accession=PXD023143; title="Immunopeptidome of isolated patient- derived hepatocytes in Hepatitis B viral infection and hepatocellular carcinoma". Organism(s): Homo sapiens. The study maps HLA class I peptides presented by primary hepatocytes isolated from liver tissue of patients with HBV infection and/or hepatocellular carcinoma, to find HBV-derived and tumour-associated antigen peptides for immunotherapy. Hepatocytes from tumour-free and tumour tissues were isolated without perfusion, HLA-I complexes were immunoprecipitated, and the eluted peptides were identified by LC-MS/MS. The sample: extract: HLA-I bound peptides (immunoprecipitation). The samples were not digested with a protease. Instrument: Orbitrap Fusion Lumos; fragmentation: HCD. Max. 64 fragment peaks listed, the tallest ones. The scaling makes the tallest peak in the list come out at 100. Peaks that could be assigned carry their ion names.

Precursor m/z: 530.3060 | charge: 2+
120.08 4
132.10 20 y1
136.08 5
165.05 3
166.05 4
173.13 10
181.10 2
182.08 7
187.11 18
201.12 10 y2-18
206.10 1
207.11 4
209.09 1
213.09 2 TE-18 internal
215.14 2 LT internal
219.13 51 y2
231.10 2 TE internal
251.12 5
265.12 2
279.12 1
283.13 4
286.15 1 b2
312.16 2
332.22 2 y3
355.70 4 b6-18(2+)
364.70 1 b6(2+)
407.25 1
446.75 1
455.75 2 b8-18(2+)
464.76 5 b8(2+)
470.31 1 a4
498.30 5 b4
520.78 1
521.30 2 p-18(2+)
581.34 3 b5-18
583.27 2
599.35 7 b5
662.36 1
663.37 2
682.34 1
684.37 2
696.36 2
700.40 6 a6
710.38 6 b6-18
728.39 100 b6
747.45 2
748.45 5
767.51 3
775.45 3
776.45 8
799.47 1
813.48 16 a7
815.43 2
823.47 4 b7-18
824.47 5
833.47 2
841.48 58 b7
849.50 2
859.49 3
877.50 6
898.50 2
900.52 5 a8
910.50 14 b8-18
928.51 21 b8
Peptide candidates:
  ERVLTEISL: strong, 90%
  ILRSEELSI: very weak, 10%
More than one sequence is compatible with the scan.
Modified residues: none
Elemental formula: C46H82N12O16
Error: +0.3 ppm
Share of listed intensity explained: 73%
Backbone bonds with an ion: 6 of 8
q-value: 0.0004
Precursor neutral mass: 1058.597 Da
Stretches of unproven order: E1-R2, V3-L4